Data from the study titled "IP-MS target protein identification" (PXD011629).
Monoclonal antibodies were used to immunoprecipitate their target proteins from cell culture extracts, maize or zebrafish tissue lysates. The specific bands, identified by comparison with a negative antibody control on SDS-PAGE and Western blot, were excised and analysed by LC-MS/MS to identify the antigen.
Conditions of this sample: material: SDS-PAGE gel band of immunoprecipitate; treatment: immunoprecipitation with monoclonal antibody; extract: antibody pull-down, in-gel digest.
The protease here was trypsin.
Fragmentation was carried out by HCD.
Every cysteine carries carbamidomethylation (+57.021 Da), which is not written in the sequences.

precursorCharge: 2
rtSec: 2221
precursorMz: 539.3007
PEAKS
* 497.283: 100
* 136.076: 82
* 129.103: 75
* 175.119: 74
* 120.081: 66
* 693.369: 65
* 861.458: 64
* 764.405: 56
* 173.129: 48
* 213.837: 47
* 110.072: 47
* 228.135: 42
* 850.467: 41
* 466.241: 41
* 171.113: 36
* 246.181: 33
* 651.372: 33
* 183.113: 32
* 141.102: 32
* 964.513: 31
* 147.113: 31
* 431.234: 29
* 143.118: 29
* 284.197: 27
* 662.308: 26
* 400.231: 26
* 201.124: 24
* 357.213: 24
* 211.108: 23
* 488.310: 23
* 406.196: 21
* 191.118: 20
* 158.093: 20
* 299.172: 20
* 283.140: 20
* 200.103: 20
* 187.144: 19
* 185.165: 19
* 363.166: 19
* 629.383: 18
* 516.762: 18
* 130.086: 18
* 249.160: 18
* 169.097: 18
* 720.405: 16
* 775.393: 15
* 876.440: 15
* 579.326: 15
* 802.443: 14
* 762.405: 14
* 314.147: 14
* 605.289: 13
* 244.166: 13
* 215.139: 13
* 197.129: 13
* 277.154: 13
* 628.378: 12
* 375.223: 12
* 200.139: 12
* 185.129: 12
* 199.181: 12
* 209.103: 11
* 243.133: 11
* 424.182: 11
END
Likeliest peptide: INAQYLEVK [99%]
Formula: C49H80N12O15
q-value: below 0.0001
Protein match: HAUS augmin-like complex subunit 4 (HAUS4, Q9H6D7)
Location: 263-271
Precursor neutral mass: 1076.587 Da
Matched peaks:
  129.103 y1-H2O
  130.086 y1-NH3
  136.076 Y immonium
  147.113 y1
  200.139 a2
  211.108 b2-NH3
  228.135 b2
  246.181 y2
  299.172 b3
  314.147 NAQ internal
  357.213 y3-H2O
  363.166 AQY internal
  375.223 y3
  406.196 YLE internal
  488.310 y4
  651.372 y5
  762.405 y6-NH3
  850.467 y7
  964.513 y8